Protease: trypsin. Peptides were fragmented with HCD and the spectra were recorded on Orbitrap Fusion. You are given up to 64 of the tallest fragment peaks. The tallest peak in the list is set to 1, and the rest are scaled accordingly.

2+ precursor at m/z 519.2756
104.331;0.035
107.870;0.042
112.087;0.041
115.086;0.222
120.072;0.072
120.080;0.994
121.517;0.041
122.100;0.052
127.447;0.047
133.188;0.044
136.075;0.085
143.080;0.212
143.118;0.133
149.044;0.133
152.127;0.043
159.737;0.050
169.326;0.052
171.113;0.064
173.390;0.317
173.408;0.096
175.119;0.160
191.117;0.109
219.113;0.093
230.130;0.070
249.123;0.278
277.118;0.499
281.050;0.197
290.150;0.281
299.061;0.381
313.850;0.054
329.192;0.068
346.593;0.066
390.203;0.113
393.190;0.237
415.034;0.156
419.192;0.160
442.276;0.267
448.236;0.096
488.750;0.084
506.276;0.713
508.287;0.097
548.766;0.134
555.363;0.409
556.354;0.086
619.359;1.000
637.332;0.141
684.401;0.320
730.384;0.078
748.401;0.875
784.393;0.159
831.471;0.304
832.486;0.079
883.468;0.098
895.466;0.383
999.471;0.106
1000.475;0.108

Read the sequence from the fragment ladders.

Converting the precursor at m/z 519.2756 (2+) to neutral mass gives 1036.537 Da.

y fragments, read from the C-terminus, starting with one water and one proton (19.018):
y1 175.119: +156.101 = R
y3 393.190: +218.071 = a gap that fits A + M(+15.99), or M + S (order open)
y4 506.276: +113.086 = L/I
y5 619.359: +113.083 = L/I
y6 748.401: +129.042 = E
y7 895.466: +147.065 = F
MH+ - last y ion: 142.08 = maybe A + A

b ladder, read from the N-terminal end, beginning with a proton (1.007):
b2 143.080: +142.073 = maybe A + A
b3 290.150: +147.070 = F
b4 419.192: +129.042 = E

These singly charged ions give only part of the sequence: <gap 142.073>FELL<gap 218.071>R. Any L could be I.

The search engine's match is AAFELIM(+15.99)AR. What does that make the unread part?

Gap 142.073 -> AA (142.074)
Gap 218.071 -> M(+15.99)A (218.073)
Peptide mass: 1036.538 Da (calculated).

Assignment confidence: 0.99
Ion assignments: 112.087 is imm R-NH3 | 115.086 is a2 | 120.080 is imm F | 143.080 is b2 | 175.119 is y1 | 191.117 is AF-CO internal | 219.113 is AF internal | 249.123 is FE-CO internal | 277.118 is FE internal | 290.150 is b3 | 329.192 is y3-CH4SO | 390.203 is FEL internal | 393.190 is y3 | 419.192 is b4 | 442.276 is y4-CH4SO | 448.236 is y7++ | 506.276 is y4 | 555.363 is y5-CH4SO | 619.359 is y5 | 684.401 is y6-CH4SO | 730.384 is y6-H2O | 748.401 is y6 | 831.471 is y7-CH4SO | 895.466 is y7